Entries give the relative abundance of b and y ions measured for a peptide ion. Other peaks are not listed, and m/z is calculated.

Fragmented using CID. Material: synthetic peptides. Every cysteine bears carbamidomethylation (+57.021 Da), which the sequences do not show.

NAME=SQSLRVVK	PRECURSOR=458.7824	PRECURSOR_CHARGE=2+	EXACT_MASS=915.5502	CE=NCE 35
#m/z,RelativeIntensity %,annotation
147.113,16,y(1)
216.098,30,b(2)
246.181,13,y(2)
286.661,5,b(5) 2+
303.130,7,b(3)
307.721,1,y(5) 2+
336.195,7,b(6) 2+
345.250,9,y(3)
351.237,7,y(6) 2+
385.730,6,b(7) 2+
415.266,9,y(7) 2+
416.214,6,b(4)
501.351,10,y(4)
572.315,13,b(5)
614.435,13,y(5)
671.383,31,b(6)
701.467,100,y(6)
770.452,98,b(7)
//

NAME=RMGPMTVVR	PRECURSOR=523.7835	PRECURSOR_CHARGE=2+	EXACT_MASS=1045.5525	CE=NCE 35
#m/z,RelativeIntensity %,annotation
175.119,44,y(1)
274.187,5,y(2)
287.135,2,b(5) 2+
288.149,5,b(2)
303.176,2,y(5) 2+
337.659,3,b(6) 2+
345.170,4,b(3)
351.702,2,y(6) 2+
373.256,6,y(3)
380.213,2,y(7) 2+
387.193,3,b(7) 2+
436.728,3,b(8) 2+
442.223,4,b(4)
445.733,3,y(8) 2+
474.303,9,y(4)
573.264,11,b(5)
605.344,7,y(5)
674.311,25,b(6)
702.397,13,y(6)
759.418,44,y(7)
773.380,65,b(7)
872.448,100,b(8)
890.459,68,y(8)
//

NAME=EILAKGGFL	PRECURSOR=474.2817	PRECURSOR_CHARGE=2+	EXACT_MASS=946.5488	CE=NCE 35
#m/z,RelativeIntensity %,annotation
243.134,16,b(2)
261.158,1,y(5) 2+
279.170,12,y(2)
336.192,2,y(3)
353.218,100,y(7) 2+
356.218,4,b(3)
393.213,42,y(4)
408.734,4,b(8) 2+
409.760,78,y(8) 2+
427.255,2,b(4)
521.308,99,y(5)
555.350,2,b(5)
592.345,88,y(6)
705.429,53,y(7)
816.461,5,b(8)
//

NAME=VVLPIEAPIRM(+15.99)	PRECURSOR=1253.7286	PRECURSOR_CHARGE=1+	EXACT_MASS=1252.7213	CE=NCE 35
#m/z,RelativeIntensity %,annotation
522.365,7,b(5)
532.291,3,y(4)
603.328,52,y(5)
651.408,3,b(6)
722.445,16,b(7)
732.371,2,y(6)
819.497,3,b(8)
845.455,1,y(7)
932.582,3,b(9)
942.508,11,y(8)
1055.592,3,y(9)
1088.683,100,b(10)
1154.660,1,y(10)
//

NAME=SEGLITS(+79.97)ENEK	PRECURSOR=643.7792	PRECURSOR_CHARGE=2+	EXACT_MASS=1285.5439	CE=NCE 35
#m/z,RelativeIntensity %,annotation
217.082,10,b(2)
274.103,27,b(3)
276.155,21,y(2)
343.623,58,y(5) 2+
387.187,42,b(4)
390.198,21,y(3)
450.689,7,y(7) 2+
500.271,57,b(5)
519.241,13,y(4)
535.742,35,y(9) 2+
600.263,18,y(10) 2+
601.319,27,b(6)
686.239,33,y(5)
768.318,6,b(7)
787.287,74,y(6)
897.360,4,b(8)
900.371,100,y(7)
1011.403,10,b(9)
1013.455,6,y(8)
1070.477,39,y(9)
1140.446,10,b(10)
//

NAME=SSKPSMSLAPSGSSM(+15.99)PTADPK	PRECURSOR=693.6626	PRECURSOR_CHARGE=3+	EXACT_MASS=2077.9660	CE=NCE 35
#m/z,RelativeIntensity %,annotation
244.166,17,y(2)
303.166,4,b(3)
359.193,4,y(3)
400.219,4,b(4)
409.707,3,b(8) 2+
430.230,1,y(4)
431.702,3,y(8) 2+
445.226,9,b(9) 2+
475.218,1,y(9) 2+
487.251,2,b(5)
503.729,2,y(10) 2+
531.277,2,y(5)
537.268,3,b(11) 2+
547.245,1,y(11) 2+
565.779,3,b(12) 2+
595.772,100,y(12) 2+
609.295,3,b(13) 2+
618.292,4,b(6)
628.330,23,y(6)
631.290,15,y(13) 2+
652.811,4,b(14) 2+
687.832,2,y(14) 2+
705.324,2,b(7)
726.329,15,b(15) 2+
731.348,2,y(15) 2+
775.365,6,y(7)
818.408,11,b(8)
825.379,2,b(17) 2+
840.384,1,y(17) 2+
860.898,13,b(18) 2+
862.398,9,y(8)
888.911,3,y(18) 2+
889.445,66,b(9)
918.411,74,b(19) 2+
949.430,7,y(9)
1006.451,5,y(10)
1073.530,1,b(11)
1093.483,3,y(11)
1130.551,1,b(12)
1190.536,19,y(12)
//